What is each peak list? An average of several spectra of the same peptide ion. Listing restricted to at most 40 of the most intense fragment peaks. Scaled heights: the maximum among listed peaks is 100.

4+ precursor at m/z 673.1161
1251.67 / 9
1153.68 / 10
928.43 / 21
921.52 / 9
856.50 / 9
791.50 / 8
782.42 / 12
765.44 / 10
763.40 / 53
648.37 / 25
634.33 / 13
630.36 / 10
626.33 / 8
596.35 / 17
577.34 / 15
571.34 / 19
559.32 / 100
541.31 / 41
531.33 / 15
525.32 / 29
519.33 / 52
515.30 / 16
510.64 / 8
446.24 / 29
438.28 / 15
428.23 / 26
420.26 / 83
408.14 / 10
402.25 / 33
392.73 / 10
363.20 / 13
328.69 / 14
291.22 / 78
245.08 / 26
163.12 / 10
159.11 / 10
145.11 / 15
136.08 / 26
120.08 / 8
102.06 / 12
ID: [iTRAQ4plex]-EATLPPVS[Phospho]PPK[iTRAQ4plex]AALSVDEVEK[iTRAQ4plex] - strong
PTMs: an iTRAQ 4-plex tag on the N-terminus, phosphorylation on S8, an iTRAQ 4-plex tag on K11 and an iTRAQ 4-plex tag on K21
Intensity explained: 67%
From protein: Eukaryotic translation initiation factor 4 gamma 1 (Eif4g1, Q6NZJ6)
Position in protein: 1224-1244
Species: Mus musculus
Order not fixed by the main ion series: E1-A2, P5-V16
Labelled peaks: 559.32 -> b4; 420.26 -> y2; 291.22 -> y1; 763.40 -> y5; 519.33 -> y3; 541.31 -> b4-H2O; 402.25 -> y2-H2O; 446.24 -> b3; 245.08 -> DE internal; 428.23 -> b3-H2O; 648.37 -> y4; 531.33 -> a4; 145.11 -> tag ion; 102.06 -> Imm-E; 782.42 -> y19(3+); 630.36 -> y4-H2O; 921.52 -> b8-H3PO4

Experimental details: The sample was taken from Mus musculus. The technique used to fragment the peptides was HCD.